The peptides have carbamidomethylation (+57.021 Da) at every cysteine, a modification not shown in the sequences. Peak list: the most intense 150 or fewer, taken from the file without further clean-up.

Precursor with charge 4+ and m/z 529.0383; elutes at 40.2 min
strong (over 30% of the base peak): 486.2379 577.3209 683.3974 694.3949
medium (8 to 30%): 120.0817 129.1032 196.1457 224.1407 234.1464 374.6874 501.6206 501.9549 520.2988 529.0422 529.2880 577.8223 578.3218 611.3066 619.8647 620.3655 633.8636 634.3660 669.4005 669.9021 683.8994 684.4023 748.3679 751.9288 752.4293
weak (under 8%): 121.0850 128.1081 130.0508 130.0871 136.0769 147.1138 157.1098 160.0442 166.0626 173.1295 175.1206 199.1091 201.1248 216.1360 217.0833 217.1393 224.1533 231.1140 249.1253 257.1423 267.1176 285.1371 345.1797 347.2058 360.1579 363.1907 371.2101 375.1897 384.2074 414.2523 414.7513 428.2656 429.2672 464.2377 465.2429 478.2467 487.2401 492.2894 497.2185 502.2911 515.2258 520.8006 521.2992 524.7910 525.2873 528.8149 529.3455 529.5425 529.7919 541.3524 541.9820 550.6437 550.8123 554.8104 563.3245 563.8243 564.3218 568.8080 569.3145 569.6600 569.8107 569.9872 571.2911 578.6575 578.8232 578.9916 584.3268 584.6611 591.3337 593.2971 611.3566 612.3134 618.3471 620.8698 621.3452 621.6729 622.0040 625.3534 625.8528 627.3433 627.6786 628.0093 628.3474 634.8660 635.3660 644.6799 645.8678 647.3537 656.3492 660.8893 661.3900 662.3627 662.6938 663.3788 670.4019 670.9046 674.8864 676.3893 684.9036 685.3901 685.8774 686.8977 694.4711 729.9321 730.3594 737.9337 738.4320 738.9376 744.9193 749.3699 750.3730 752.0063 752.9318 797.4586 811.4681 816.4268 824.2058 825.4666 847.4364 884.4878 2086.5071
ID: RSIAIMRPNNLVHFTESK, 99%
Elemental formula: C92H153N29O26S; Calculated monoisotopic mass: 2112.1262 Da; Precursor mass error: -1.0 ppm; Bonds covered: 12 of 17; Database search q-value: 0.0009; Measured neutral mass: 2112.124 Da; Specificity: one end was not made by the enzyme
Ion assignments: y1 at 147.1138; y2 at 234.1464; y3 at 363.1907; y4 at 464.2377; y5 at 611.3066; y6 at 748.3679; y6²⁺ at 374.6874; y7 at 847.4364; b4 at 428.2656; b5 at 541.3524; b7²⁺ at 414.7513; b9²⁺ at 520.2988; b9³⁺ at 347.2058; b10²⁺ at 577.3209; b11²⁺ at 633.8636; b12²⁺ at 683.3974; b13²⁺ at 751.9288; b13³⁺ at 501.6206; b14²⁺ at 825.4666; b14³⁺ at 550.6437; b15³⁺ at 584.3268; b16³⁺ at 627.3433; b17³⁺ at 656.3492; y1-H2O at 129.1032; y1-NH3 at 130.0871; y2-H2O at 216.1360; y3-H2O at 345.1797; y5-H2O at 593.2971; y6-H2O at 730.3594; b7-NH3 at 811.4681; b10-NH3²⁺ at 568.8080; b11-NH3²⁺ at 625.3534; b12-NH3²⁺ at 674.8864; p-NH3⁴⁺ at 524.7910; p⁴⁺ at 529.0422; SI-CO internal at 173.1295; SI internal at 201.1248; ES internal at 217.0833; FT-H2O internal at 231.1140; FT internal at 249.1253; HF-CO internal at 257.1423; HF internal at 285.1371; VHF internal at 384.2074; HFTE internal at 515.2258; imm F at 120.0817; imm F 13C at 121.0850; y6²⁺ 13C at 375.1897; b4 13C at 429.2672; y4 13C at 465.2429; b13³⁺ 13C at 501.9549; b13³⁺ 13C2 at 502.2911; b9²⁺ 13C at 520.8006; b9²⁺ 13C2 at 521.2992; p⁴⁺ 13C at 529.2880; p⁴⁺ 13C2 at 529.5425; p⁴⁺ 13C3 at 529.7919; b10-NH3²⁺ 13C at 569.3145; b10-NH3²⁺ 13C2 at 569.8107; b10²⁺ 13C at 577.8223; b10²⁺ 13C2 at 578.3218; b10²⁺ 13C3 at 578.8232; b15³⁺ 13C at 584.6611; y5 13C at 612.3134; b11-NH3²⁺ 13C at 625.8528; b16³⁺ 13C at 627.6786; b16³⁺ 13C2 at 628.0093; b16³⁺ 13C3 at 628.3474; b11²⁺ 13C at 634.3660; b11²⁺ 13C2 at 634.8660; b11²⁺ 13C3 at 635.3660; b12²⁺ 13C at 683.8994; b12²⁺ 13C2 at 684.4023; b12²⁺ 13C3 at 684.9036; y6 13C at 749.3699; y6 13C2 at 750.3730; b13²⁺ 13C at 752.4293; b13²⁺ 13C2 at 752.9318

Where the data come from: The digesting enzyme was trypsin. Precursors were fragmented using HCD; instrument: Orbitrap Exploris 480.